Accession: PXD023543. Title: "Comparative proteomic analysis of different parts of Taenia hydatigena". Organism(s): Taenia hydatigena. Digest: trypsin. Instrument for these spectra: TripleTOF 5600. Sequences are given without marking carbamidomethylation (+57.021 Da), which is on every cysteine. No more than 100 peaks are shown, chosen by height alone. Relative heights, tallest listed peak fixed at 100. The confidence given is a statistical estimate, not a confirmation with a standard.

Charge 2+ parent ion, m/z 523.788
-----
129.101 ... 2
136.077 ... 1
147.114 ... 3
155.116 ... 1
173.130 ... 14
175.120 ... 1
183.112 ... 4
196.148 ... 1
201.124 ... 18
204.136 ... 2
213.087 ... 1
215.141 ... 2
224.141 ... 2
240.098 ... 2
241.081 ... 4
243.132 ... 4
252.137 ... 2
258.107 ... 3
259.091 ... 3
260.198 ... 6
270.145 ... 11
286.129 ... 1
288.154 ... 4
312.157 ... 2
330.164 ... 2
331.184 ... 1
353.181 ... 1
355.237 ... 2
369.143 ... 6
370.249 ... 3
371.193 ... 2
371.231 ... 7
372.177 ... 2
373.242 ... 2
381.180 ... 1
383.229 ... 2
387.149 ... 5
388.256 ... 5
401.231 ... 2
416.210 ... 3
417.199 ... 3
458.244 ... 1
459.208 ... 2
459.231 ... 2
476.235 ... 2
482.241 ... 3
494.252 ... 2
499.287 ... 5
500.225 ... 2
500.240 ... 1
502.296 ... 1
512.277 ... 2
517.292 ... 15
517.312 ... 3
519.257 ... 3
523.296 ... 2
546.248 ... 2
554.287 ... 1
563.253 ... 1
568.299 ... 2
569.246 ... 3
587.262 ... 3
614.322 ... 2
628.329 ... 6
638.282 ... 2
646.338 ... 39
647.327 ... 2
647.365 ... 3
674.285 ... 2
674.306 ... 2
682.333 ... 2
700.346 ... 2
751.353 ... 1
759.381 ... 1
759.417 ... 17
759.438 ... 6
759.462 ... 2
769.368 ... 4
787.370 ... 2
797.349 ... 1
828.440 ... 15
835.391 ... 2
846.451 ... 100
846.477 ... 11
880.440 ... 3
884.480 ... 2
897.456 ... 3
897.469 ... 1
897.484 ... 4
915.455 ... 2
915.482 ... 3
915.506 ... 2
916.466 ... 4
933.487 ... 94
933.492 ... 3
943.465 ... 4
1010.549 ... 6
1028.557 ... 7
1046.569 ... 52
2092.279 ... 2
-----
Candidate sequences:
1. ISSLEEQLK (confidence 0.99)
Mods: none | Molecular formula: C45H79N11O17 | Explained intensity: 77% | Bond coverage: 8 of 8 | Protein match: Tropomyosin (TcWFU_002637, A0ABR4Q7U8) | Observed mass: 1045.561 Da
Assignments:
y1-H2O 129.101
y1 147.114
a2 173.130
b2-H2O 183.112
b2 201.124
int. EQ-H2O 240.098
int. EE-H2O 241.081
int. LE 243.132
int. EQ 258.107
int. EE 259.091
y2 260.198
b3-H2O 270.145
b3 288.154
int. SLE-H2O 312.157
int. SLE 330.164
int. EQL-H2O 353.181
int. EQL 371.193
y3-NH3 371.231
int. LEE 372.177
a4 373.242
b4-H2O 383.229
int. EEQ 387.149
y3 388.256
b4 401.231
int. SSLE 417.199
y8-H2O++ 458.244
int. SLEE 459.208
y4-H2O 499.287
b5-H2O 512.277
y4 517.292
y5-H2O 628.329
y5 646.338
a7 759.381
y6 759.417
b7-H2O 769.368
b7 787.370
y7-H2O 828.440
y7 846.451
y8-H2O 915.482
y8-NH3 916.466
y8 933.487
precursor 1046.569